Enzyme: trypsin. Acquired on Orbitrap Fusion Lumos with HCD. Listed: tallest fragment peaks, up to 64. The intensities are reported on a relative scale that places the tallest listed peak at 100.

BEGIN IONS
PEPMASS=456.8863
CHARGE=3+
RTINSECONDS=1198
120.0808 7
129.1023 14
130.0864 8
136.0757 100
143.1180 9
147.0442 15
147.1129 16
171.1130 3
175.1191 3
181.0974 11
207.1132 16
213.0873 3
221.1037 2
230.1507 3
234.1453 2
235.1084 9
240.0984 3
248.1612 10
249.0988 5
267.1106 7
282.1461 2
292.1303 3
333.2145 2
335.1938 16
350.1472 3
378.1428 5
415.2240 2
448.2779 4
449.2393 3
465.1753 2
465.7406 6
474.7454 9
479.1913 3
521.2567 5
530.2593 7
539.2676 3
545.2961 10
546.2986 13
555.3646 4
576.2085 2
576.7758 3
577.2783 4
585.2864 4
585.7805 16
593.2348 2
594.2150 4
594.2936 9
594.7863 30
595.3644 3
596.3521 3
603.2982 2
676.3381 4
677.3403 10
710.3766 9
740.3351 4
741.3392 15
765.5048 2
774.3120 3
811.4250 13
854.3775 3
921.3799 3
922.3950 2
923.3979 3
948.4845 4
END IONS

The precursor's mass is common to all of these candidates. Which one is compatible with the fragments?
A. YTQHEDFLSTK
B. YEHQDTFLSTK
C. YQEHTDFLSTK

(C)
Matched b and y ions per candidate: 8 for A, 8 for B and 13 for C.

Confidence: 99%
Identified fragments: 120.0808 (immonium F), 129.1023 (y1-H2O), 130.0864 (y1-NH3), 136.0757 (immonium Y), 147.1129 (y1), 230.1507 (y2-H2O), 248.1612 (y2), 249.0988 (internal EH-H2O), 267.1106 (internal EH), 292.1303 (b2), 335.1938 (y3), 448.2779 (y4), 449.2393 (internal FLST), 465.7406 (y8-H2O++), 474.7454 (y8++), 530.2593 (y9-H2O++), 539.2676 (y9++), 594.2936 (y10-H2O++), 594.7863 (y10-NH3++), 603.2982 (y10++), 710.3766 (y6), 774.3120 (b6), 811.4250 (y7), 921.3799 (b7), 948.4845 (y8)